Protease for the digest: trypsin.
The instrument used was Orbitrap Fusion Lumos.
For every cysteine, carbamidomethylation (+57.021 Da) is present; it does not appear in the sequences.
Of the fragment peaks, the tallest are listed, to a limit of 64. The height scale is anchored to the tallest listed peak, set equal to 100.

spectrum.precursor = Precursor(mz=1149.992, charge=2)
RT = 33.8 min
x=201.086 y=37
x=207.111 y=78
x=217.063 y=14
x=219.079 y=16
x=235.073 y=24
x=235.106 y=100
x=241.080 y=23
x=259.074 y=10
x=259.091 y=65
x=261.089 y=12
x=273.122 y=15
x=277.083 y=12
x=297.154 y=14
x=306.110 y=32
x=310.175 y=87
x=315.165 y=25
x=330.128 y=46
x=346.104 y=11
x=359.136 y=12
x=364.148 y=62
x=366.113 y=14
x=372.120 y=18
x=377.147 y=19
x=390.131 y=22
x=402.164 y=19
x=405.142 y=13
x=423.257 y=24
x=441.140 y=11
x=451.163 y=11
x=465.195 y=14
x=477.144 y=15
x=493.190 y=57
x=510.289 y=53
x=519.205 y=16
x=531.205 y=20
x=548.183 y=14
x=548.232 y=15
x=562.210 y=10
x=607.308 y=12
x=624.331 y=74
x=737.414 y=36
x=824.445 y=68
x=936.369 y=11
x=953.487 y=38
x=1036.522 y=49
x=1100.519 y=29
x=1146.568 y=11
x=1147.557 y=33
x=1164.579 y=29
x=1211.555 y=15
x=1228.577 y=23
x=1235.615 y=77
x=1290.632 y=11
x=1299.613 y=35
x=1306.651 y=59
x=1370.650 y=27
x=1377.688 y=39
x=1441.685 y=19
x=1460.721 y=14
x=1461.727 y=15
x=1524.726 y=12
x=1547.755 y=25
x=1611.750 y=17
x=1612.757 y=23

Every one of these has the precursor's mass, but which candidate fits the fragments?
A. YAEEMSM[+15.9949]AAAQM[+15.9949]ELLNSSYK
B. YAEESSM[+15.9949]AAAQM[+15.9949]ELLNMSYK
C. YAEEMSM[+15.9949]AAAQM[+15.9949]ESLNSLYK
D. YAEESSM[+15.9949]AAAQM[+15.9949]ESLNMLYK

Result: C, YAEEMSM[+15.9949]AAAQM[+15.9949]ESLNSLYK. Count the b and y ions that match: 11 for A, 4 for B, 15 for C and 5 for D.

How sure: fairly confident
Could also be: YAEEM[+15.9949]SMAAAQM[+15.9949]ESLNSLYK (doubtful)
Ion assignments (top candidate): 201.086 -> int. AE | 207.111 -> a2 | 217.063 -> int. SM[+15.9949]-H2O | 219.079 -> int. MS | 235.073 -> int. SM[+15.9949] | 235.106 -> b2 | 241.080 -> int. EE-H2O | 259.074 -> int. M[+15.9949]E-H2O | 259.091 -> int. EE | 261.089 -> int. EM | 277.083 -> int. M[+15.9949]E | 297.154 -> int. SLN-H2O | 306.110 -> int. SM[+15.9949]A | 310.175 -> y2 | 315.165 -> int. SLN | 330.128 -> int. AEE | 364.148 -> b3 | 366.113 -> int. MSM[+15.9949] | 372.120 -> int. EEM-H2O | 377.147 -> int. SM[+15.9949]AA | 390.131 -> int. EEM | 405.142 -> int. QM[+15.9949]E | 423.257 -> y3 | 465.195 -> a4 | 493.190 -> b4 | 510.289 -> y4 | 607.308 -> y5-NH3 | 624.331 -> y5 | 737.414 -> y6 | 824.445 -> y7 | 936.369 -> b9-CH4SO | 953.487 -> y8 | 1036.522 -> y9-CH4SO | 1100.519 -> y9 | 1164.579 -> y10-CH4SO | 1211.555 -> y10-NH3 | 1228.577 -> y10 | 1235.615 -> y11-CH4SO | 1299.613 -> y11 | 1306.651 -> y12-CH4SO | 1370.650 -> y12 | 1377.688 -> y13-CH4SO | 1441.685 -> y13 | 1524.726 -> y14-CH4SO | 1611.750 -> y15-CH4SO | 1612.757 -> y15-CH4SO 13C